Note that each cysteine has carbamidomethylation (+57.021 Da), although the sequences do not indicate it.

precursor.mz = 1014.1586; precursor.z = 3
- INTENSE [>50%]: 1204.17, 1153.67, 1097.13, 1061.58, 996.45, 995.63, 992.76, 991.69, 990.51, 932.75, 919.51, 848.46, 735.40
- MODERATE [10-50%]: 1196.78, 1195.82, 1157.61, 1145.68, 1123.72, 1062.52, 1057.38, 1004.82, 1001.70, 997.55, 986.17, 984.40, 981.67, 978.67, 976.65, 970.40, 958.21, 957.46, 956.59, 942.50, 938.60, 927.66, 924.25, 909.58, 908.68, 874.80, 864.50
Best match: DLAARAMNVDPSFWNQYAAAITN[+0.9840]GLAMK
Reliability: moderate
Observed mass: 3039.454 Da
Peak labels:
y7 735.40
y8 848.46
y9 919.51
y10 990.51
y11 1061.58
y18^2 992.76
b9 942.50
b20^2 1097.13
b21^2 1153.67
b22^2 1204.17
y10 iso1 991.69
y11 iso1 1062.52

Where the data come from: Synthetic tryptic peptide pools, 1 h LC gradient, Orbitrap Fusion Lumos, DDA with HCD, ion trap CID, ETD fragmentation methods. Sample details: run type: standard; material: synthetic tryptic peptide pool. Fragmentation was carried out by CID. The fragment scans are low resolution (about ±0.5 m/z). Origin: chemical peptide synthesis.